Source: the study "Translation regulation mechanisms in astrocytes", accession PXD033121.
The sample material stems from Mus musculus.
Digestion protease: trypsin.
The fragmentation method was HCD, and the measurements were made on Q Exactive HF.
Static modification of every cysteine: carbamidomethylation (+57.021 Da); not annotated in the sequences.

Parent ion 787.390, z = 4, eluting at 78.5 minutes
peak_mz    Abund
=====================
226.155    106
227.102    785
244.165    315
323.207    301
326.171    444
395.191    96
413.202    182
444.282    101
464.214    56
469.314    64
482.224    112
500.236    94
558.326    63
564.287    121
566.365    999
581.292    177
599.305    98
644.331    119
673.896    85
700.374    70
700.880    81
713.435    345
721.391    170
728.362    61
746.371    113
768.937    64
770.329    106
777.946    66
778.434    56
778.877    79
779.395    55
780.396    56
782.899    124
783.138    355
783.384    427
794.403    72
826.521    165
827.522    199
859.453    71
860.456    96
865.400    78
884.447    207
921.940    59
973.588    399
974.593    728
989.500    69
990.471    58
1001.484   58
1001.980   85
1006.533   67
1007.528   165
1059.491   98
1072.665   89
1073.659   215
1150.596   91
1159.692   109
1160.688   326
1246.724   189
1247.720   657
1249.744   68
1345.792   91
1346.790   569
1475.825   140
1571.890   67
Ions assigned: 444.282 [y4], 558.326 [y5 +N], 721.391 [y6 +Y], 884.447 [y7 +Y], 564.287 [y9 2+ +DK], 865.400 [y13 2+], 921.940 [y14 2+ +I], 990.471 [y15 2+ +H], 780.396 [b8-NH3], 1150.596 [b11-NH3], 644.331 [b12-NH3 2+], 700.374 [b13-H2O 2+], 700.880 [b13-NH3 2+], 1001.484 [b17-H2O 2+], 1001.980 [b17-NH3 2+], 1059.491 [b18-NH3 2+], 782.899 [prec-H2O 4+], 783.138 [prec-NH3 4+], 783.384 [prec-NH3 4+ iso1]
Candidates:
- QPSGKGLEWLAHIWWDDDKYYNP(ox)ALK (prob. 40%)